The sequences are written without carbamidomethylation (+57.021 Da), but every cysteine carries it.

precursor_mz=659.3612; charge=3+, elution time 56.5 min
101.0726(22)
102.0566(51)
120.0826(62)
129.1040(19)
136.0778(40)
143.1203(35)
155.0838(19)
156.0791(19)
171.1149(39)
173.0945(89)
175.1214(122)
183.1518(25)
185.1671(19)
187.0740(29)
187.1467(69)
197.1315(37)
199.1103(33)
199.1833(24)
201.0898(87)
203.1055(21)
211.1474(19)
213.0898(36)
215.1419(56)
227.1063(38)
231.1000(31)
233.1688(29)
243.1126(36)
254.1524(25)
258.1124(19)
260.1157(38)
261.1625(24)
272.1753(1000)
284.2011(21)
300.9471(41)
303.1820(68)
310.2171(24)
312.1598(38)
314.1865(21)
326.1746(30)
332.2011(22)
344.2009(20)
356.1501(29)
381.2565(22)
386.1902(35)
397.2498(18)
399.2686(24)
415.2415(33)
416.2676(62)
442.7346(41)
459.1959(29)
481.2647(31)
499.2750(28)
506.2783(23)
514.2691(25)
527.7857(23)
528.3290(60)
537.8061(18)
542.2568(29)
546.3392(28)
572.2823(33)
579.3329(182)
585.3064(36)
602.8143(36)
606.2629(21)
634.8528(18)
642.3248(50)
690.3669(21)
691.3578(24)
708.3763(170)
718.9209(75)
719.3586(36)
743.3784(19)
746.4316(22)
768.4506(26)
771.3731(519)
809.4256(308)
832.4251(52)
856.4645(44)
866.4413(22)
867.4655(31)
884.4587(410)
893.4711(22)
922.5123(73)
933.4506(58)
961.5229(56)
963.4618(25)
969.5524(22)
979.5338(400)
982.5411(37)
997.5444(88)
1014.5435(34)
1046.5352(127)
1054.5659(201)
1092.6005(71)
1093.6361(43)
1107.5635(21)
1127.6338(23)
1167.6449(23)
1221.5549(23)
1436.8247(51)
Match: RVEEAGEILGLTEYLQR
Assignment confidence: high, 99%
Alternatives: none close
Modified residues: none
Molecular formula: C86H142N24O29
Precursor mass error: +12.3 ppm
Matched intensity: 58%
Cleavages seen: 13 of 16
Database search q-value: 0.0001
Neutral mass: 1975.062 Da
Order not shown by the fragments: R1-E4
Fragment assignments:
m/z 771.3731: b7
m/z 884.4587: b8
m/z 979.5338: y8
m/z 809.4256: y6
m/z 1054.5659: b10
m/z 579.3329: y4
m/z 708.3763: y5
m/z 175.1214: y1
m/z 173.0945: internal EA-CO
m/z 997.5444: b9
m/z 201.0898: internal EA
m/z 922.5123: y7
m/z 187.1467: internal LT-CO
m/z 303.1820: y2
m/z 120.0826: b2-NH3^2
m/z 416.2676: y3
m/z 961.5229: y8-H2O
m/z 215.1419: internal LT
m/z 102.0566: immonium E
m/z 642.3248: b6
m/z 856.4645: a8
m/z 442.7346: b8^2
m/z 136.0778: immonium Y
m/z 171.1149: internal LG
m/z 197.1315: internal LT-H2O
m/z 213.0898: internal TE-H2O
m/z 585.3064: b5
m/z 386.1902: b7^2
m/z 143.1203: internal LG-CO
m/z 481.2647: y8-H2O^2
m/z 231.1000: internal TE
m/z 187.0740: internal GE
m/z 499.2750: b9^2
m/z 514.2691: b4
m/z 1167.6449: b11
m/z 527.7857: b10^2
m/z 101.0726: immonium Q
m/z 866.4413: b8-H2O
m/z 969.5524: a9
m/z 203.1055: internal TE-CO
m/z 284.2011: internal ILG
m/z 690.3669: y5-H2O
m/z 258.1124: internal EAG
m/z 743.3784: a7
m/z 634.8528: b12^2
m/z 537.8061: y9-H2O^2
Probable second peptide in the scan: IPDVM[Oxidation]FIVDPR (2+), giving b2 211.1474, y2 272.1753, b3 326.1746, b5 572.2823, y6 746.4316, y7 893.4711, b9 1046.5352, y9 1107.5635

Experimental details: Sample details: material: bacterial cells; medium: meat simulation medium; time: exponential growth phase. Peptides were generated by digestion with trypsin. Which instrument and fragmentation? Q Exactive HF-X and HCD.